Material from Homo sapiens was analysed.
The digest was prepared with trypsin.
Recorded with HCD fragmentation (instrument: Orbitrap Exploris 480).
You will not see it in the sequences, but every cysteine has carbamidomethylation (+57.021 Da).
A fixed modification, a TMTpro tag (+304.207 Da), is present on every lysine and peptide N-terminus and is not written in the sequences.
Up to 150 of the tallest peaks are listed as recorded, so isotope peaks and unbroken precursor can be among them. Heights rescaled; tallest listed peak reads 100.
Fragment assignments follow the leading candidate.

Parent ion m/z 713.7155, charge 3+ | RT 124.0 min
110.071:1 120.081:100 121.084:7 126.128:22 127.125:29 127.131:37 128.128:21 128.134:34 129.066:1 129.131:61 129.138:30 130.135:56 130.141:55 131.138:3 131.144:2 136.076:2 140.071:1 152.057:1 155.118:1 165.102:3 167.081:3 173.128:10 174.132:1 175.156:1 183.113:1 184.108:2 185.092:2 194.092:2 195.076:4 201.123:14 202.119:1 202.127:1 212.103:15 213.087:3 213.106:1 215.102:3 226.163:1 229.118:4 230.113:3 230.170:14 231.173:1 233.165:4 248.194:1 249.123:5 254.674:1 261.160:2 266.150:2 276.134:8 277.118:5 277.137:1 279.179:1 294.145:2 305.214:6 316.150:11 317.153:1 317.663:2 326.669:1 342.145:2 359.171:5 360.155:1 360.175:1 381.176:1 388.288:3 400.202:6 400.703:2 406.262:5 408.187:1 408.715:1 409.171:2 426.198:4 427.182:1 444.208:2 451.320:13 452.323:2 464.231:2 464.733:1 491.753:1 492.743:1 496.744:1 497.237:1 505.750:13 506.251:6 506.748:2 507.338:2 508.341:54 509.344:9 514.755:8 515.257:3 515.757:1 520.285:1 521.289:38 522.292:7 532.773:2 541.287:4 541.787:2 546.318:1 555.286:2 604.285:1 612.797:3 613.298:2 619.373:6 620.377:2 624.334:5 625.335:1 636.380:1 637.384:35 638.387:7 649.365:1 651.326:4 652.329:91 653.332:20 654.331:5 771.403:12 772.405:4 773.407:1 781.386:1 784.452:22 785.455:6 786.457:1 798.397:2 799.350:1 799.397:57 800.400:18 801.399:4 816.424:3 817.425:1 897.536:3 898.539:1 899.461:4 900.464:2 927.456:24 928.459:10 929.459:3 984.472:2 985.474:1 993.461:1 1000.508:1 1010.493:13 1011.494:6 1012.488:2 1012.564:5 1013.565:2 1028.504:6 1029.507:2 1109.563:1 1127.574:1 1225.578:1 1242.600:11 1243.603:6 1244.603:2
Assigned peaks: 120.08 Imm-F; 121.08 Imm-F iso1; 126.13 reporter ion; 127.13 reporter ion; 127.13 reporter ion; 128.13 reporter ion; 128.13 reporter ion; 129.13 reporter ion; 129.14 reporter ion; 130.14 reporter ion; 130.14 reporter ion; 131.14 reporter ion; 131.14 reporter ion; 173.13 int. TV-CO; 174.13 int. TV-CO iso1; 183.11 int. TV-H2O; 201.12 int. TV; 202.12 int. QT-CO; 202.13 int. TV iso1; 212.10 int. QT-H2O; 213.11 int. QT-H2O iso1; 215.10 int. VD; 226.16 y1 2+; 229.12 int. DL; 230.11 int. QT; 233.17 int. LF-CO; 249.12 int. FE-CO; 254.67 y2 2+; 261.16 int. LF; 276.13 int. FQ; 277.12 int. FE; 277.14 int. FQ iso1; 305.21 whole tag; 316.15 int. TVD; 317.15 int. TVD iso1; 406.26 b1; 444.21 int. QTVD; 451.32 y1; 452.32 y1 iso1; 508.34 y2; 509.34 y2 iso1; 521.29 b2; 522.29 b2 iso1; 619.37 y3-H2O; 620.38 y3-H2O iso1; 624.33 a3; 625.34 a3 iso1; 637.38 y3; 638.39 y3 iso1; 652.33 b3; 653.33 b3 iso1; 654.33 b3 iso2; 771.40 a4; 772.41 a4 iso1; 773.41 a4 iso2; 781.39 b4-H2O; 784.45 y4; 785.46 y4 iso1; 786.46 y4 iso2; 799.40 b4; 800.40 b4 iso1; 801.40 b4 iso2; 897.54 y5; 898.54 y5 iso1; 899.46 a5; 900.46 a5 iso1; 927.46 b5; 928.46 b5 iso1; 929.46 b5 iso2; 1000.51 a6; 1010.49 b6-H2O; 1011.49 b6-H2O iso1; 1012.56 y6; 1013.57 y6 iso1; 1028.50 b6; 1029.51 b6 iso1; 1109.56 b7-H2O; 1127.57 b7; 1225.58 b8-NH3; 1242.60 b8; 1243.60 b8 iso1; 1244.60 b8 iso2
ID: TDMFQTVDLFEGK (confidence 99%)
Modifications: only the fixed ones | Calculated mass: 2138.1215 Da | Explained intensity: 87% | Cleavages seen: 12 of 12 | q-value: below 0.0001 | From protein: Transgelin (TAGLN, Q01995) | Location: 109-121 | Taxon: Homo sapiens | Neutral mass: 2138.125 Da | Residues the ladder does not order: none